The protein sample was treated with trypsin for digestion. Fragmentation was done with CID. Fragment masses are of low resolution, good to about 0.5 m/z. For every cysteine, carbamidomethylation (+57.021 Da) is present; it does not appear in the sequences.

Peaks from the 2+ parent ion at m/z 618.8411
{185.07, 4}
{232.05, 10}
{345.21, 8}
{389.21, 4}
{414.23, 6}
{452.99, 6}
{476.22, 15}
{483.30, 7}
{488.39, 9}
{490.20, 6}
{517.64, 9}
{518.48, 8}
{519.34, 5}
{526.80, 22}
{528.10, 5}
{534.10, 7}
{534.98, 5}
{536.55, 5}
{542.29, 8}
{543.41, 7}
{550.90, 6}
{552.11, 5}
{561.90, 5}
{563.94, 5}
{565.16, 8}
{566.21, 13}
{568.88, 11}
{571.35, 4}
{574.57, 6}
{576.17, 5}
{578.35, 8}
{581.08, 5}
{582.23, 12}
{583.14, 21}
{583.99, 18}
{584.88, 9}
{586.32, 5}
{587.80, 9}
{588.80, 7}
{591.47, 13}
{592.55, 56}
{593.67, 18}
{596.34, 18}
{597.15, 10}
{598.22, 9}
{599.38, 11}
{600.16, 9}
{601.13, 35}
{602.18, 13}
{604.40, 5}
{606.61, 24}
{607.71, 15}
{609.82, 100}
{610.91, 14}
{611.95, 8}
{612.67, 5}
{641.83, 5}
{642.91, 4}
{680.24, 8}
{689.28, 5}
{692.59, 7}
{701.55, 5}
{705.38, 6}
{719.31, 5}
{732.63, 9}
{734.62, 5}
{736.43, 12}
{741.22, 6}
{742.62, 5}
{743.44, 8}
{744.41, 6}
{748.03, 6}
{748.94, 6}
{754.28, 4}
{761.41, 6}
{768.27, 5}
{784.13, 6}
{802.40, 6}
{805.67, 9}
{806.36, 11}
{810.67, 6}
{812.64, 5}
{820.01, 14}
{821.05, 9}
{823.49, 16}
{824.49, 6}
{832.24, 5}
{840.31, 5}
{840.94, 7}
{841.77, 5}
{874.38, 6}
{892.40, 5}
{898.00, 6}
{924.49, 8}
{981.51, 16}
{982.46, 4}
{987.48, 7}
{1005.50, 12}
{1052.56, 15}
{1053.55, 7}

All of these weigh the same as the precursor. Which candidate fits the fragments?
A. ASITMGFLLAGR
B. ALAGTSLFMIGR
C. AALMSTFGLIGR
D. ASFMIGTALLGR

The answer is ALAGTSLFMIGR, option B.

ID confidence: high, 99%
Annotation: 185.07 b2, 232.05 y2, 345.21 y3, 414.23 b5, 476.22 y4, 483.30 b6-H2O, 526.80 y10++, 586.32 a7, 596.34 b7-H2O, 609.82 precursor-H2O++, 736.43 y6, 743.44 b8-H2O, 761.41 b8, 823.49 y7, 824.49 y7 13C, 874.38 b9-H2O, 892.40 b9, 924.49 y8, 981.51 y9, 982.46 y9 13C, 987.48 b10-H2O, 1005.50 b10, 1052.56 y10, 1053.55 y10 13C